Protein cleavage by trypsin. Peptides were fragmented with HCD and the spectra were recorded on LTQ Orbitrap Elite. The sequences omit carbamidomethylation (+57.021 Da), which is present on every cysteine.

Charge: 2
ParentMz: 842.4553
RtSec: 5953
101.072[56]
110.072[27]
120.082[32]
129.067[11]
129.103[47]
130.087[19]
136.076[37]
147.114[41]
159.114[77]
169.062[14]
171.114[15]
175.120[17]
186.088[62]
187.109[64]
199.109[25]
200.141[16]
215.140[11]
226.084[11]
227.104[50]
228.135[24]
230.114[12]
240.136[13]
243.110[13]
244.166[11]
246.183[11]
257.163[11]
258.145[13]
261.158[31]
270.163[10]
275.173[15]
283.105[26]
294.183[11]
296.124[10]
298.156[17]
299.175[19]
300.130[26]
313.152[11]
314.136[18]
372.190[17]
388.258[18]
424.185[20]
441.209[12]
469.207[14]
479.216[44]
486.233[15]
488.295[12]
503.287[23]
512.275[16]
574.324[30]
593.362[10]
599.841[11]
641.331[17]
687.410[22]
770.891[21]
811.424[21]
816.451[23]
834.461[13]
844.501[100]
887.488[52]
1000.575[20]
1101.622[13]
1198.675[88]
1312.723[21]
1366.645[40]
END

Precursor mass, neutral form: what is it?
From (m/z − 1.00728) × 2 we get 1682.896 Da.

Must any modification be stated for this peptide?
None to report.

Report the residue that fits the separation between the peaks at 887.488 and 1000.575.
Gap 113.087: leucine or isoleucine (L/I), residue mass 113.084.

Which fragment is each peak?
y1 = 147.114, y2 = 275.173, y3 = 388.258, y4 = 503.287, y5 = 574.324, y6 = 687.410, y7 = 816.451, y8 = 887.488, y9 = 1000.575, y10 = 1101.622, y11 = 1198.675, y11^2 = 599.841, y12 = 1312.723, b2 = 187.109, b4 = 372.190, b5 = 486.233, y1-H2O = 129.103, y1-NH3 = 130.087, y2-H2O = 257.163, y2-NH3 = 258.145, b5-NH3 = 469.207, a2 = 159.114, int(GQN) = 300.130, int(NPT) = 313.152, int(QNPT) = 441.209, int(PTLAE) = 512.275, immonium Q = 101.072

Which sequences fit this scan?
* SVGQNPTLAEIADLQK (99%)